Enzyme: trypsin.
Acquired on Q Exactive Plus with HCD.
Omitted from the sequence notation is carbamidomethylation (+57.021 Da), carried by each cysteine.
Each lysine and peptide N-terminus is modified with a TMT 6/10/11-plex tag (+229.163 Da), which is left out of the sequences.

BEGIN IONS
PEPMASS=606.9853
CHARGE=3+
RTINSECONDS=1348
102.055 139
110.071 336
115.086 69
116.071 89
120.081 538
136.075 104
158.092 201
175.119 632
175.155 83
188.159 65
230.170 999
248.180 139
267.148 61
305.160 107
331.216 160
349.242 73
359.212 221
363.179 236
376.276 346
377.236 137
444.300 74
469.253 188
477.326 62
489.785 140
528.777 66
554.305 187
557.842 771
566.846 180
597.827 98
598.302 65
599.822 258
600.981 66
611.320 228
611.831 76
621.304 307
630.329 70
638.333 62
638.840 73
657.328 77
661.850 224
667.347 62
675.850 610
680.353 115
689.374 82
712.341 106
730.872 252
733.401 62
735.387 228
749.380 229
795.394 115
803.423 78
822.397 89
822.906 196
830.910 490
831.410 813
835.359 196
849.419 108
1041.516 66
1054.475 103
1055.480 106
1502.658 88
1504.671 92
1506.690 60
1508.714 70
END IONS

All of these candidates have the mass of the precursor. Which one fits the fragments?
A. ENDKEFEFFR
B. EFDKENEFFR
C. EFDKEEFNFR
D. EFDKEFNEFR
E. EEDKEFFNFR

B.

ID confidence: 0.99
Annotation: y1 at 175.119, y3 at 469.253, y4 at 598.302, y5 at 712.341, y7²⁺ at 599.822, y8²⁺ at 657.328, y9²⁺ at 730.872, b1 at 359.212, b3 at 621.304, b4²⁺ at 489.785, b5²⁺ at 554.305, b6²⁺ at 611.320, b7²⁺ at 675.850, b8²⁺ at 749.380, b9²⁺ at 822.906, y1-NH3 at 158.092, y2-NH3 at 305.160, a1 at 331.216, precursor-H2O³⁺ at 600.981, imm(E) at 102.055, imm(F) at 120.081, whole tag at 230.170